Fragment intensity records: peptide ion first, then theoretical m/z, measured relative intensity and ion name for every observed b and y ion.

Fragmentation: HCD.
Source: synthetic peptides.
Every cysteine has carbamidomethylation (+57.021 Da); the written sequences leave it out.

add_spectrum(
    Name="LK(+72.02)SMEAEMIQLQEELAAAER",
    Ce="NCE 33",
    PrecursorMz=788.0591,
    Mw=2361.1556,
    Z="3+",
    x=[175.119, 201.123, 304.162, 314.207, 331.165, 366.683, 375.199, 401.239, 431.205, 446.236, 496.725, 508.754, 517.273, 532.280, 553.267, 565.296, 617.296, 630.357, 661.323, 673.838, 732.360, 759.400, 802.389, 861.402, 888.442, 981.469, 992.443, 1016.501, 1094.529, 1105.527, 1129.585, 1233.585, 1257.643, 1346.669, 1370.727, 1501.768],
    intensity=[26, 1, 13, 22, 1, 3, 28, 11, 6, 49, 7, 1, 57, 4, 8, 2, 1, 41, 12, 4, 14, 57, 3, 64, 98, 3, 49, 100, 7, 12, 81, 7, 44, 3, 8, 2],
    assignment=["y1", "b3^2", "y2", "b2", "b5^2", "b6^2", "y3", "b3", "b7^2", "y4", "b8^2", "y9^2", "y5", "b4", "b9^2", "y10^2", "b10^2", "y6", "b5", "b11^2", "b6", "y7", "b13^2", "b7", "y8", "y17^2", "b8", "y9", "b19^2", "b9", "y10", "b10", "y11", "b11", "y12", "y13"]
)

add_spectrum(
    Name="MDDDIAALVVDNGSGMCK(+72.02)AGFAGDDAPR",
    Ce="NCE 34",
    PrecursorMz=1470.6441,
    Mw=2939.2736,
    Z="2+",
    x=[175.119, 272.172, 343.209, 458.236, 573.263, 630.284, 701.321, 848.390, 905.411, 976.448, 1176.564, 1668.710],
    intensity=[21, 62, 100, 58, 11, 53, 54, 17, 77, 51, 16, 8],
    assignment=["y1", "y2", "y3", "y4", "y5", "y6", "y7", "y8", "y9", "y10", "y11", "y16"]
)

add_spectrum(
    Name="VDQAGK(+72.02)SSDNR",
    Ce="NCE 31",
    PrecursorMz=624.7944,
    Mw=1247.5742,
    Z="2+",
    x=[175.119, 215.103, 289.162, 336.172, 343.161, 379.688, 389.688, 404.189, 414.198, 418.199, 453.717, 471.220, 491.221, 517.747, 575.260, 578.253, 671.336, 758.368, 778.369, 835.390, 845.400, 906.428, 960.427, 1034.486, 1149.513],
    intensity=[9, 28, 57, 1, 56, 1, 2, 8, 13, 3, 2, 2, 22, 5, 2, 75, 2, 1, 22, 100, 1, 73, 1, 13, 11],
    assignment=["y1", "b2", "y2", "b6^2", "b3", "b7^2", "y6^2", "y3", "b4", "y7^2", "y8^2", "b5", "y4", "y9^2", "y10^2", "y5", "b6", "b7", "y6", "y7", "b8", "y8", "b9", "y9", "y10"]
)

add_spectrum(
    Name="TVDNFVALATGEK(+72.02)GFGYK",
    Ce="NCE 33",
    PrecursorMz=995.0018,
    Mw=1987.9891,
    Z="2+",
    x=[147.113, 201.123, 310.176, 316.150, 367.198, 430.193, 514.266, 571.287, 577.262, 676.330, 771.404, 900.446, 931.488, 957.468, 1058.515, 1129.552, 1242.636, 1313.674, 1412.742, 1559.810, 1788.880],
    intensity=[14, 20, 9, 12, 20, 11, 21, 54, 32, 5, 35, 13, 8, 47, 59, 82, 52, 100, 32, 6, 3],
    assignment=["y1", "b2", "y2", "b3", "y3", "b4", "y4", "y5", "b5", "b6", "y6", "y7", "b9", "y8", "y9", "y10", "y11", "y12", "y13", "y14", "y16"]
)

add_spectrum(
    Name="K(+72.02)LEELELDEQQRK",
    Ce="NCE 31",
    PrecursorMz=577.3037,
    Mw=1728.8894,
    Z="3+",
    x=[147.113, 280.169, 303.214, 314.207, 344.690, 407.713, 431.272, 443.250, 458.746, 523.267, 572.293, 579.809, 644.331, 685.377, 688.374, 708.852, 765.394, 803.401, 814.419, 916.485, 1042.530, 1045.527, 1158.611],
    intensity=[71, 6, 11, 13, 12, 3, 5, 8, 8, 10, 4, 11, 11, 11, 28, 89, 100, 37, 9, 14, 3, 4, 10],
    assignment=["y1", "y4^2", "y2", "b2", "y5^2", "b6^2", "y3", "b3", "y7^2", "y8^2", "b4", "y9^2", "y10^2", "b5", "y5", "y11^2", "y12^2", "y6", "b6", "y7", "b8", "y8", "y9"]
)

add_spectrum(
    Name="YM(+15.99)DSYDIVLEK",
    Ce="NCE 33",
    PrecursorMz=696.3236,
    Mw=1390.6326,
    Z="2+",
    x=[147.113, 276.155, 311.106, 389.239, 426.133, 488.308, 513.165, 601.392, 716.419, 791.255, 879.482, 966.514, 1081.541, 1228.577],
    intensity=[73, 38, 39, 79, 21, 57, 7, 22, 30, 15, 29, 56, 100, 10],
    assignment=["y1", "y2", "b2", "y3", "b3", "y4", "b4", "y5", "y6", "b6", "y7", "y8", "y9", "y10"]
)